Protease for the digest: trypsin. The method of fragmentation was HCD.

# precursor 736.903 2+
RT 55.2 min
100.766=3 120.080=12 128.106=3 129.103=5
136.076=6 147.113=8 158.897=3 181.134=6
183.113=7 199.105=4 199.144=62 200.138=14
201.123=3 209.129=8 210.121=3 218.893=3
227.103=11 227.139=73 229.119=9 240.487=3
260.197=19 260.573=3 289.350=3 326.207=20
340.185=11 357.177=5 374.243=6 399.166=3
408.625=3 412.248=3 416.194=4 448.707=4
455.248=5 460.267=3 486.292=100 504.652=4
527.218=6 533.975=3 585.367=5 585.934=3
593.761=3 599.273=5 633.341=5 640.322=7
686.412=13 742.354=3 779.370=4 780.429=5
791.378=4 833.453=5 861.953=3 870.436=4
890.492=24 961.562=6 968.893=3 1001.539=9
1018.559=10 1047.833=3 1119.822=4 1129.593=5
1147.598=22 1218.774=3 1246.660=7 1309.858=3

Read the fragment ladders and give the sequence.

The neutral mass is 1471.791 Da for the 2+ precursor at m/z 736.903.

y series, C-terminal residue first, counted from water plus a proton (19.018):
y1 147.113: +128.095 = K
y2 260.197: +113.084 = L/I
y4 486.292: +226.095 = a gap that may be E + P (this step gives no order)
y5 585.367: +99.075 = V
y6 686.412: +101.045 = T
y8 890.492: +204.080 = a gap that may be F + G (this step gives no order)
y9 1018.559: +128.067 = Q
y10 1147.598: +129.039 = E
y11 1246.660: +99.062 = V
From the last y ion to the whole peptide (MH+): 226.14 = an unread stretch

b series read N-terminus first; origin at a proton (1.007):
b? 227.139: +226.132 = an unread stretch
b? 326.207: +99.068 = V
b? 455.248: +129.041 = E
b? 640.322: +185.074 = a gap that may be A + N, or G + Q (this step gives no order)

From b 640.322, y 890.492 and the neutral mass: 57.01 = G
From b 640.322, y 686.412 and the neutral mass: 147.07 = F

That gives <226.132>VEQGFTV<226.095>LK; these steps do not settle the rest. Read L as L or I.

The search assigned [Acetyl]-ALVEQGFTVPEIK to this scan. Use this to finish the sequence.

226.132 Da is [Acetyl]-AL, whose residues add up to 226.132.
226.095 Da is PE, whose residues add up to 226.095.
Total: 1471.792 Da calculated, 1471.791 Da from the precursor.

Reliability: high
Ion assignments: 120.080 -> immonium F; 129.103 -> y1-H2O; 147.113 -> y1; 183.113 -> internal-TV-H2O; 199.144 -> a2; 201.123 -> internal-TV; 209.129 -> b2-H2O; 227.103 -> internal-PE; 227.139 -> b2; 229.119 -> internal-VE; 260.197 -> y2; 326.207 -> b3; 340.185 -> internal-PEI; 357.177 -> internal-VEQ; 455.248 -> b4; 486.292 -> y4; 585.367 -> y5; 640.322 -> b6; 686.412 -> y6; 870.436 -> b8-H2O; 890.492 -> y8; 1001.539 -> y9-NH3; 1018.559 -> y9; 1129.593 -> y10-H2O; 1147.598 -> y10; 1246.660 -> y11